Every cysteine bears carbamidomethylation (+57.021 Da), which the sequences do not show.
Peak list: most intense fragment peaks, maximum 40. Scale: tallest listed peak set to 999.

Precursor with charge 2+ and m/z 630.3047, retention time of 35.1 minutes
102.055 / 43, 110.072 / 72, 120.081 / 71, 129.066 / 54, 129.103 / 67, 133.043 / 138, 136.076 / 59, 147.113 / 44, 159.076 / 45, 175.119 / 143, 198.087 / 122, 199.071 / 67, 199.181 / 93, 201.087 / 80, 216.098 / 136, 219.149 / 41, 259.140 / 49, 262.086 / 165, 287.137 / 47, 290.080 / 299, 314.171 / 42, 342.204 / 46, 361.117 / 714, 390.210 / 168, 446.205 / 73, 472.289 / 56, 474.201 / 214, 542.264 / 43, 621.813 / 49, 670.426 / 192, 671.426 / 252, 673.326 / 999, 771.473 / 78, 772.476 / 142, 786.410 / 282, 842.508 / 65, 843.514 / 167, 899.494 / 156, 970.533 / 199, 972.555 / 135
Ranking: {"CEALLPADSAGR": "secure"}
Mods: only the fixed ones
Theoretical neutral mass: 1258.5976 Da
Precursor error: -2.2 ppm
Explained intensity: 64%
Bond coverage: 6 of 11
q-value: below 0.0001
Protein's organism: Myxococcus xanthus
Neutral mass: 1258.595 Da
Fragment matches:
y7	673.326
b3	361.117
b2	290.080
y8	786.410
b4	474.201
y10	970.533
y4	390.210
a2	262.086
y9	899.494
y1	175.119
a1	133.043
int. EA	201.087
a4	446.205
int. AG	129.066
Imm-E	102.055
int. EAL	314.171
Probably mixed in: ASGAEATPSVIVR, 2+, precursor 629.34. Ions: b2 159.076, b3 216.098, b4 287.137, y6 670.426, y7 771.473, y8 842.508

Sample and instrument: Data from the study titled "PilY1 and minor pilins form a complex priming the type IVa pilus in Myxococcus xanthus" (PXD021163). The sample was sourced from Myxococcus xanthus DK 1622. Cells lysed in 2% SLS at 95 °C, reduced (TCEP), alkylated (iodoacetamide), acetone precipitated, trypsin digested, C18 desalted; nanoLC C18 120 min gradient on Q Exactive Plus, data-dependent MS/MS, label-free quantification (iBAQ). Recorded for this sample: strain: DK1622 derivative. The digesting enzyme was trypsin.